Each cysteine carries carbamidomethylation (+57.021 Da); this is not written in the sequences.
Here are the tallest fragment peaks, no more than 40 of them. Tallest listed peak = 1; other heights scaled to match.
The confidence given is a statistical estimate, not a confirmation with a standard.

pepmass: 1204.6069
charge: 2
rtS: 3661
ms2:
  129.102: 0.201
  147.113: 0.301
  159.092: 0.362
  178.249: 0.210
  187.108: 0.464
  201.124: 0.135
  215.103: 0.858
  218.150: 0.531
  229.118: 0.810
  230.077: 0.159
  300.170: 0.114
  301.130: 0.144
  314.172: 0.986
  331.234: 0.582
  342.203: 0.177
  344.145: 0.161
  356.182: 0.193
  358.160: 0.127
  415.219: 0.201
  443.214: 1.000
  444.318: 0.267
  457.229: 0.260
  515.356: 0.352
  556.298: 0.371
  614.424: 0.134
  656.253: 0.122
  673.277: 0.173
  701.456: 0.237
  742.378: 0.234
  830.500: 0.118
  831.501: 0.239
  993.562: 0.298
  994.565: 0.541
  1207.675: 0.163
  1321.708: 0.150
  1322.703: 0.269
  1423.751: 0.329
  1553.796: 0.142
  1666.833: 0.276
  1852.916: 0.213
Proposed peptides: {"DVVELWDETDNVYESVAIIAK": "75%", "DVVELWNETDNVYESVAIIAK with an M+1 precursor": "10%"}
Labelled peaks (best match):
129.102	y1-H2O+
147.113	y1+
159.092	immonium W
187.108	a2+
201.124	y2-NH3+
215.103	b2+
218.150	y2+
229.118	internal-VE
230.077	internal-DN
300.170	internal-LW
314.172	b3+
331.234	y3+
342.203	internal-VEL
415.219	a4+
443.214	b4+
444.318	y4+
515.356	y5+
556.298	b5+
614.424	y6+
701.456	y7+
742.378	b6+
830.500	y8+
993.562	y9+
1321.708	y12+
1666.833	y15+

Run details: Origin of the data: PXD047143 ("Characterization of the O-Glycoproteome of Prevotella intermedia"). Source species: Prevotella intermedia ATCC 25611 = DSM 20706. Peptides were generated by digestion with trypsin. Instrument: Orbitrap Fusion Lumos.